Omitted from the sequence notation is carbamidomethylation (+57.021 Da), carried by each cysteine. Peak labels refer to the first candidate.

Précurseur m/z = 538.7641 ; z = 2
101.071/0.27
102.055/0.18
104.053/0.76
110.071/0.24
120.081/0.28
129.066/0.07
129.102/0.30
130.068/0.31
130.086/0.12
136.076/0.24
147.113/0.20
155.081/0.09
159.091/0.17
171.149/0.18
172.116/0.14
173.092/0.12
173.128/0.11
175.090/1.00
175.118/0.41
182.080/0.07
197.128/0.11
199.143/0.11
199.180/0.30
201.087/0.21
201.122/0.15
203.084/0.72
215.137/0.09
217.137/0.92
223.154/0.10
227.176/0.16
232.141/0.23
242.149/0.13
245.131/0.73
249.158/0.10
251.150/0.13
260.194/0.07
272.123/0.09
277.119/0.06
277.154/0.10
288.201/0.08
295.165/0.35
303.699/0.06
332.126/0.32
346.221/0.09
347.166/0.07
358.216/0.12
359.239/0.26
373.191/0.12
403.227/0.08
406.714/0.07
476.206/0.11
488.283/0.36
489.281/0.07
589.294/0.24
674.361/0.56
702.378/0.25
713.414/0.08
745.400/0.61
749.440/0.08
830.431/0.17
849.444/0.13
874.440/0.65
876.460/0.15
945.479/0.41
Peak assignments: 175.090 [a2]; 104.053 [imm. M]; 203.084 [b2]; 874.440 [y7]; 745.400 [y6]; 674.361 [y5]; 945.479 [y8]; 175.118 [y1]; 488.283 [y4]; 332.126 [b3]; 359.239 [y3]; 201.087 [int(AE)]; 102.055 [imm. E]; 159.091 [imm. W]; 173.092 [int(AE-28)]; 272.123 [int(AEA)]; 288.201 [y2]
Putative peptide: MAEAWEALR (confident)
Modified residues: none | Calculated mass: 1075.5121 Da | Matched intensity: 45% | Bonds covered: 8 of 8 | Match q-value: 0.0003 | Protein: Alkaline/neutral invertase CINV1 (CINV1, Q9LQF2) | Precursor neutral mass: 1075.514 Da | Residues whose order the peaks leave open: none

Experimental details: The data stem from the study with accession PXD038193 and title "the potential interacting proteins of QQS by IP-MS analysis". The analysed material came from Arabidopsis thaliana. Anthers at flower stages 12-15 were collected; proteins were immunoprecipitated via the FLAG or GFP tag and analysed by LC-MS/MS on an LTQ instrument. Sample details: material: anthers; time: flower stage 12-15; genotype: wild type; extract: anti-FLAG immunoprecipitation. For digestion, trypsin was used. Instrument: LTQ, HCD.